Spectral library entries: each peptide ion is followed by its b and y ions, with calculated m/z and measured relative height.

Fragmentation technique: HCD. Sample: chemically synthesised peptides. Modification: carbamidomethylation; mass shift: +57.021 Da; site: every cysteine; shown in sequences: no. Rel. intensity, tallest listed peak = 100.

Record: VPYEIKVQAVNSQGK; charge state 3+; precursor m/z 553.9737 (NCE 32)
147.113 4 y1
197.128 14 b2
204.134 14 y2
332.193 6 y3
416.220 4 y8++
419.225 8 y4
479.274 4 b8++
529.801 18 y10++
533.268 22 y5
586.343 31 y11++
602.318 6 b5
632.336 18 y6
650.865 43 y12++
703.373 27 y7
730.413 8 b6
732.396 100 y13++
780.923 47 y14++
831.432 24 y8
930.500 31 y9
1058.595 12 y10

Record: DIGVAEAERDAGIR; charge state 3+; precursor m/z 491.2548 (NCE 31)
175.119 4 y1
229.118 7 b2
286.140 6 b3
344.198 2 y6++
416.262 8 y4
444.238 3 y8++
456.245 2 b5
508.760 3 y9++
544.278 23 y10++
593.812 6 y11++
622.323 100 y12++

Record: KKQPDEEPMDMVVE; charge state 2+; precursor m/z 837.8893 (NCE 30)
148.060 17 y1
247.129 59 y2
257.197 5 b2
346.197 4 y3
385.256 17 b3
428.214 1 b7++
476.740 4 b8++
477.238 3 y4
542.261 5 b9++
592.265 1 y5
597.336 6 b5
599.774 86 b10++
665.294 89 b11++
714.828 100 b12++
726.378 10 b6
764.363 33 b13++
820.358 7 y7
855.421 26 b7
949.401 1 y8
952.473 2 b8
1083.514 6 b9
1198.541 16 b10
1290.523 2 y11
1329.581 16 b11
1428.650 11 b12

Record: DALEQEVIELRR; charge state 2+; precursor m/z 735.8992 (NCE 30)
175.119 19 y1
187.071 7 b2
300.155 9 b3
429.198 7 b4
444.304 9 y3
521.804 21 y8++
573.347 3 y4
586.325 3 y9++
642.867 9 y10++
678.386 100 y11++
686.299 8 b6
686.431 2 y5
785.368 3 b7
785.499 3 y6
914.542 3 y7
1027.494 2 b9
1171.643 2 y9
1296.679 11 b11

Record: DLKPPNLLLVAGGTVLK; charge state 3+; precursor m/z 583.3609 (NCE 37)
147.113 14 y1
229.118 9 b2
260.197 29 y2
333.184 9 b6++
357.213 3 b3
359.265 13 y3
389.727 18 b7++
446.269 9 b8++
454.266 8 b4
460.313 5 y4
502.811 2 b9++
517.334 10 y5
552.345 4 b10++
574.356 69 y6
645.393 100 y7
665.362 73 b6
696.435 3 y14++
744.461 62 y8
778.446 94 b7
857.545 39 y9
891.530 45 b8
970.630 4 y10
1004.614 15 b9

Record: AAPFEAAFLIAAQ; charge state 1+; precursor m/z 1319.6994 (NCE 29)
147.076 3 y1
218.114 3 y2
289.151 4 y3
387.203 4 b4
402.235 4 y4
515.319 3 y5
516.245 65 b5
587.282 40 b6
658.320 48 b7
662.387 4 y6
733.424 1 y7
805.388 78 b8
918.472 100 b9
1031.556 43 b10
1102.593 20 b11
1173.630 4 b12
1177.625 2 y11

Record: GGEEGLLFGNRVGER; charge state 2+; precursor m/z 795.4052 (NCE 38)
115.050 22 b2
175.119 100 y1
244.093 49 b3
304.162 5 y2
361.183 24 y3
373.135 17 b4
394.212 5 y7++
430.157 25 b5
460.251 28 y4
467.746 14 y8++
524.288 17 y9++
543.241 23 b6
580.830 9 y10++
609.341 88 y11++
616.353 3 y5
656.325 7 b7
673.862 49 y12++
730.395 2 y6
738.384 5 y13++
766.894 5 y14++
787.417 24 y7
803.393 2 b8
934.485 13 y8
1047.569 8 y9
1130.559 8 b11
1160.653 1 y10
1217.675 3 y11
1229.627 2 b12
1286.649 6 b13
1415.691 19 b14

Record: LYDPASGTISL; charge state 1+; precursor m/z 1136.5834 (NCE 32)
219.134 14 y2
277.155 21 b2
332.218 8 y3
392.182 85 b3
489.234 20 b4
560.271 36 b5
577.319 13 y6
647.304 42 b6
704.325 33 b7
745.409 100 y8
805.373 96 b8
918.457 21 b9
1005.489 7 b10

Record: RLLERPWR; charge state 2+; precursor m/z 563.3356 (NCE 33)
175.119 15 y1
458.251 9 y3
476.280 3 b7++
485.285 100 y7++
512.319 9 b4
614.352 6 y4
969.563 6 y7

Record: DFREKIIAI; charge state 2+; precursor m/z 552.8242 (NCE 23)
203.139 30 y2
451.758 60 b7++
487.277 90 b8++
495.311 100 y8++
789.425 20 b6
902.509 30 b7

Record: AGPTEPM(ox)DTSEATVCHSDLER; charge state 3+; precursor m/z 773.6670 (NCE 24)
175.119 2 y1
226.119 1 b3
327.166 1 b4
417.246 3 y3
456.209 11 b5
458.701 2 y7++
558.759 2 y9++
594.277 2 y10++
619.305 3 y5
702.315 4 y12++
752.838 2 y13++
756.363 5 y6
810.352 2 y14++
883.870 2 y15++
916.394 9 y7
932.396 100 y16++
996.917 9 y17++
1015.463 4 y8
1047.441 6 y18++
1095.968 1 y19++
1116.510 3 y9
1187.547 3 y10

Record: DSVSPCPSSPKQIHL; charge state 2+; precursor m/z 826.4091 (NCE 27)
203.066 7 b2
269.161 27 y2
302.135 14 b3
382.245 6 y3
389.167 26 b4
503.788 9 y9++
583.803 7 y10++
632.329 100 y11++
646.250 8 b6
675.845 67 y12++
735.451 18 y6
760.862 32 b14++
768.896 25 y14++
1006.568 56 y9
1166.599 8 y10
1263.651 37 y11
1350.683 6 y12

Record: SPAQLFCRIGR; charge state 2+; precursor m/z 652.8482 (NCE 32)
175.119 21 y1
185.092 20 b2
232.140 10 y2
256.129 15 b3
345.224 10 y3
384.188 20 b4
461.258 4 y7++
480.740 2 b8++
497.272 10 b5
501.326 3 y4
525.287 8 y8++
537.282 2 b9++
560.806 11 y9++
565.792 2 b10++
609.332 22 y10++
644.340 100 b6
661.356 6 y5
804.371 2 b7
808.425 10 y6
921.509 4 y7
960.472 5 b8
1049.567 3 y8
1073.556 3 b9
1120.604 3 y9
1130.578 12 b10

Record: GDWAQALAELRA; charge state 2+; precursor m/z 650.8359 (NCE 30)
173.056 2 b2
246.156 13 y2
359.135 51 b3
359.240 27 y3
430.172 33 b4
436.253 3 y8++
488.283 30 y4
558.231 8 b5
559.320 65 y5
564.812 2 y10++
629.268 13 b6
672.404 70 y6
742.352 5 b7
743.441 100 y7
813.389 2 b8
871.500 93 y8
942.537 50 y9
1128.616 2 y10